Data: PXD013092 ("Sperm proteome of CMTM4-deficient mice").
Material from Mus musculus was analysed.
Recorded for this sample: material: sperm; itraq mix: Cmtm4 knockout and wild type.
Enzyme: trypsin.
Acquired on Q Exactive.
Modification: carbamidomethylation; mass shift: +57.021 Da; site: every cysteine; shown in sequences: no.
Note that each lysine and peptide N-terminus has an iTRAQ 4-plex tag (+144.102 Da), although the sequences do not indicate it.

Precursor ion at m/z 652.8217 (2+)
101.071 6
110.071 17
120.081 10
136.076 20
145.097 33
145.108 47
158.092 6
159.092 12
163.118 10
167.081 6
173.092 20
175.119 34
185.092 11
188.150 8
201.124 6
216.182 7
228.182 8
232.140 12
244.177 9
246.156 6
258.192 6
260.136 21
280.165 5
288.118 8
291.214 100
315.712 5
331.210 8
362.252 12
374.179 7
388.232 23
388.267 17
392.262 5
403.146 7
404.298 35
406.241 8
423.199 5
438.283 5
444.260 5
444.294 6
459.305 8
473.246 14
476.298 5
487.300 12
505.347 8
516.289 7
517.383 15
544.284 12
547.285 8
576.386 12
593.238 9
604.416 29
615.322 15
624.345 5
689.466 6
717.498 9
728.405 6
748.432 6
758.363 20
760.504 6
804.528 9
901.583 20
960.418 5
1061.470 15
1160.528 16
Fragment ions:
175.119,y1
246.156,y2
758.363,y5
960.418,y7
1061.470,y8
244.177,b1
547.285,b4
158.092,y1-NH3
216.182,a1
136.076,imm(Y)
159.092,imm(W)
145.108,intact tag
ID: VTSDWYYAR [0.98]
PTMs: only the fixed ones
Calculated monoisotopic mass: 1303.6319 Da
Matched intensity: 22%
Source protein: FYVE and coiled-coil domain-containing protein 1 (Fyco1, Q8VDC1)
Residues: 130-138
Organism: Mus musculus
Measured neutral mass: 1303.629 Da